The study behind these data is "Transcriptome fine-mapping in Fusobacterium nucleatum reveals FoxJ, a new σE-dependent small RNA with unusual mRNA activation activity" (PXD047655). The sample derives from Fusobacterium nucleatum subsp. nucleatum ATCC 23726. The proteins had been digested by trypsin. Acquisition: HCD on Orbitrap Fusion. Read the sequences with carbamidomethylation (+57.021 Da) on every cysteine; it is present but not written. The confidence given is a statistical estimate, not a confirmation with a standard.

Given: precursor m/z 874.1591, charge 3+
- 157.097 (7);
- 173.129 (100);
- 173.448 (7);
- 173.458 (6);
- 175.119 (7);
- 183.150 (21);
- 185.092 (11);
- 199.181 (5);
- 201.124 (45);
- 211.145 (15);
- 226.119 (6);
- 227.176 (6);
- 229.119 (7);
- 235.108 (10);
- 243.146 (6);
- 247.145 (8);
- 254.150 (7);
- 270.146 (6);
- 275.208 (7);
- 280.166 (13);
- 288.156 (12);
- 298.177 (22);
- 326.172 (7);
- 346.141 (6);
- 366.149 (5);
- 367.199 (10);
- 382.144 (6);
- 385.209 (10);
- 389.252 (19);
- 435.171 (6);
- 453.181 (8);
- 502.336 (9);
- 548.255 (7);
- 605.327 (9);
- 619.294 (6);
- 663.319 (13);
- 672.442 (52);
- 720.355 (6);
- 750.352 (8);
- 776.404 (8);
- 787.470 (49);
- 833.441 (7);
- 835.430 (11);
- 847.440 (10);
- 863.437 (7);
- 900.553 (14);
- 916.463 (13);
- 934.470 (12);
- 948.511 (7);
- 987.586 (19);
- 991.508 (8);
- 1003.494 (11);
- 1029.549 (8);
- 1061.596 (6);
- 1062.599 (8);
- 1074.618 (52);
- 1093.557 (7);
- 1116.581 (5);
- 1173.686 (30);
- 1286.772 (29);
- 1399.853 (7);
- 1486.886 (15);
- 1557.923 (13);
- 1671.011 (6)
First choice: SISPLSMYALASILVSSLN(deam)GLINKK, 0.99
Elemental formula: C118H202N28O36S | Monoisotopic mass: 2619.4557 Da | Error: -0.1 ppm | Intensity explained: 75% | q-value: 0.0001 | From protein: Uncharacterized protein (HMPREF0397_1124, D5RD39) | Protein positions: 93-117 | Taxon: Fusobacterium nucleatum | Measured neutral mass: 2619.455 Da | Residues whose order the peaks leave open: S1-I2, L5-A9, G20-L21
Matched peaks: 157.097: SP-CO internal, 173.129: a2, 183.150: PL-CO internal, 185.092: SP internal, 199.181: IL-CO internal, 201.124: b2, 211.145: PL internal, 227.176: IL internal, 229.119: LN(deam) internal, 235.108: YA internal, 243.146: NK internal, 270.146: b3-H2O, 275.208: y2, 280.166: ISP-H2O internal, 288.156: b3, 298.177: ISP internal, 366.149: MYA internal, 367.199: b4-H2O, 382.144: SMY internal, 385.209: b4, 389.252: y3, 453.181: SMYA internal, 502.336: y4, 663.319: PLSMYA internal, 672.442: y6, 787.470: y7, 900.553: y8, 987.586: y9, 1074.618: y10, 1116.581: b11-H2O, 1173.686: y11, 1286.772: y12, 1399.853: y13, 1486.886: y14, 1557.923: y15, 1671.011: y16